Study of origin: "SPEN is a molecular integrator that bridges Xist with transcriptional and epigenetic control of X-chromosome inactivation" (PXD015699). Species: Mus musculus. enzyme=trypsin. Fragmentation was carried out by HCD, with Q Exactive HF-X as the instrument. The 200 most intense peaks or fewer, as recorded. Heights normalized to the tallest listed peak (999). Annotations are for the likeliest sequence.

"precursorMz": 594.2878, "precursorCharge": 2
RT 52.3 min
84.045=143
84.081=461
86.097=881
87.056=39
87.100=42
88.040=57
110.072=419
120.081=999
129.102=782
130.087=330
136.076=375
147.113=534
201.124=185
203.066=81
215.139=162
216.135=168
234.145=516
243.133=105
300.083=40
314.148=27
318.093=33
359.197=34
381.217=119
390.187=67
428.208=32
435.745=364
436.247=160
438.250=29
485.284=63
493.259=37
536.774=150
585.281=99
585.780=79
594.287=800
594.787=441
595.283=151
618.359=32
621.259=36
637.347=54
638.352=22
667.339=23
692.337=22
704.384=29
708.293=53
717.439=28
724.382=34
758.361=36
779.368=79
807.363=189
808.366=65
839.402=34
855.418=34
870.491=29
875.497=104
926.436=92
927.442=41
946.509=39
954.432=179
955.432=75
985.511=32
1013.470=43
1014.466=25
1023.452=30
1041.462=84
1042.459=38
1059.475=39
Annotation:
- 120.081: imm(F)
- 594.287: parent++
- 129.102: y1-H2O
- 147.113: y1
- 234.145: y2
- 84.081: imm(K-NH3)
- 594.787: parent++ isotope
- 435.745: y7++
- 130.087: y1-NH3
- 807.363: b7
- 954.432: b8
- 216.135: y2-H2O
- 436.247: y7++ isotope
- 595.283: parent++ 2nd isotope
- 536.774: y9++
- 381.217: y3
- 585.281: parent-H2O++
- 926.436: a8
- 1041.462: b9
- 203.066: b2
- 779.368: a7
- 585.780: parent-H2O++ isotope
- 955.432: b8 isotope
- 808.366: b7 isotope
- 88.040: a1
- 708.293: b6
- 1013.470: a9
- 927.442: a8 isotope
- 300.083: b3-H2O
- 1042.459: b9 isotope
- 493.259: y8++
- 621.259: b5
- 318.093: b3
- 985.511: y8
- 1023.452: b9-H2O
- 870.491: y7
- 1014.466: a9 isotope
Peptide: DSDFRSVFSK
ID confidence: 99%
PTMs: none
Precursor error: -0.7 ppm
Matched intensity: 71%
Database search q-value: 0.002
Species: Mus musculus
Specificity: one end was not made by the enzyme